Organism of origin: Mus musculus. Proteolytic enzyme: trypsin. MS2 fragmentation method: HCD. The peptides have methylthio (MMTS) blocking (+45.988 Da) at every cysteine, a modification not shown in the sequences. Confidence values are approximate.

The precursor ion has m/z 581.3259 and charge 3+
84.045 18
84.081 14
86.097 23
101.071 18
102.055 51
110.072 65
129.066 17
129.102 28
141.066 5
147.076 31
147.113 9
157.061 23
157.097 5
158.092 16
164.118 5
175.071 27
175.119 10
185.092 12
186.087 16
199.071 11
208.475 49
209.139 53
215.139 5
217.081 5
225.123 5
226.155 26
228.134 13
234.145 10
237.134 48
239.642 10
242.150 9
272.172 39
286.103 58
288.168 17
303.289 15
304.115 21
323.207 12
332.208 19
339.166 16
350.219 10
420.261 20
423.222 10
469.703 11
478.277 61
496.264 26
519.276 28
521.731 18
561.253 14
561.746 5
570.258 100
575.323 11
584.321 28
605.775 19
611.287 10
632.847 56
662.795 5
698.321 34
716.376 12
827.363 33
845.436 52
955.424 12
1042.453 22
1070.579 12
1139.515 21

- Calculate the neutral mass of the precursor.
  1740.956 Da, i.e. (m/z − 1.00728) × 3.

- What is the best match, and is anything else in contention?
  HVLQPPPKPTQPTSSK [0.99]

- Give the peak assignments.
  84.045: immonium Q-NH3; 84.081: immonium K-NH3; 86.097: immonium L/I; 101.071: immonium Q; 110.072: immonium H; 129.102: y1-H2O; 147.113: y1; 209.139: a2; 234.145: y2; 237.134: b2; 239.642: b4^2+; 288.168: b5^2+; 323.207: internal-PPK; 332.208: b3-H2O; 350.219: b3; 420.261: internal-PPPK; 423.222: y8^2+; 478.277: b4; 519.276: y5; 584.321: y11^2+; 632.847: y12^2+; 845.436: y8; 1070.579: y10

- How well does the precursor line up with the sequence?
  The error is +2.1 ppm, given a calculated m/z of 581.3247.